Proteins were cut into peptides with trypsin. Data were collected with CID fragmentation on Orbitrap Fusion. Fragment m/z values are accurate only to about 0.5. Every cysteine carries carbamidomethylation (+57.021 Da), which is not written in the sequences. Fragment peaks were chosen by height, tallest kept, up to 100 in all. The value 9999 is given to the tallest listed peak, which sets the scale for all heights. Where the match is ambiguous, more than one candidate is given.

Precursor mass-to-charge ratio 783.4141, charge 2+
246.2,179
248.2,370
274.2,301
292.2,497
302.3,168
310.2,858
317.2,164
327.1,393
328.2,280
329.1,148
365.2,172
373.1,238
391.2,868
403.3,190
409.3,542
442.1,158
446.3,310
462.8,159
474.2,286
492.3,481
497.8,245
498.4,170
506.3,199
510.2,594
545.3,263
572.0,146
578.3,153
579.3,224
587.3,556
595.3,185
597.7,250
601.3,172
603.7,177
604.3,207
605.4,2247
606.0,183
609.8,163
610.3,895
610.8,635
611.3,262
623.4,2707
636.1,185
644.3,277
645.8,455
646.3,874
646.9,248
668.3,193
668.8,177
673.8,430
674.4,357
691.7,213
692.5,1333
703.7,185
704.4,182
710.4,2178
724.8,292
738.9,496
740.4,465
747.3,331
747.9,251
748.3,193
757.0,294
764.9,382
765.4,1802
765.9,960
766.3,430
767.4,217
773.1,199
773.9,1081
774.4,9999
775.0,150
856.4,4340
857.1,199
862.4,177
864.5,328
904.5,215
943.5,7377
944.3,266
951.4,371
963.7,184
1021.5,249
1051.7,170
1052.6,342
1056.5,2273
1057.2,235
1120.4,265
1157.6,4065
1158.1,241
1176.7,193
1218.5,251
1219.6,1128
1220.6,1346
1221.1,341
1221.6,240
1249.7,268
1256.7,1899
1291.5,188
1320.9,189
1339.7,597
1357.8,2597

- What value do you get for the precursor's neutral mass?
  1564.814 Da, obtained as 2 × (m/z − 1.00728).

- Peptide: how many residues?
  15 residues long.

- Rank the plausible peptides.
  AHTVTLSPDVVEAAR
Confidence: confident, 99%

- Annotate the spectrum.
  317.2 = y3, 446.3 = y4, 545.3 = y5, 644.3 = y6, 856.4 = y8, 943.5 = y9, 1056.5 = y10, 1157.6 = y11, 579.3 = y11^2, 1256.7 = y12, 1357.8 = y13, 747.9 = y14^2, 310.2 = b3, 409.3 = b4, 510.2 = b5, 623.4 = b6, 710.4 = b7, 1021.5 = b10, 1249.7 = b12, 1339.7 = y13-H2O, 292.2 = b3-H2O, 391.2 = b4-H2O, 492.3 = b5-H2O, 605.4 = b6-H2O, 692.5 = b7-H2O, 904.5 = b9-H2O, 774.4 = p-H2O^2, 944.3 = y9 13C

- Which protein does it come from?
  Aconitate hydratase B (AB1Y20_016560, A0AB34IB11), residues 881 to 895.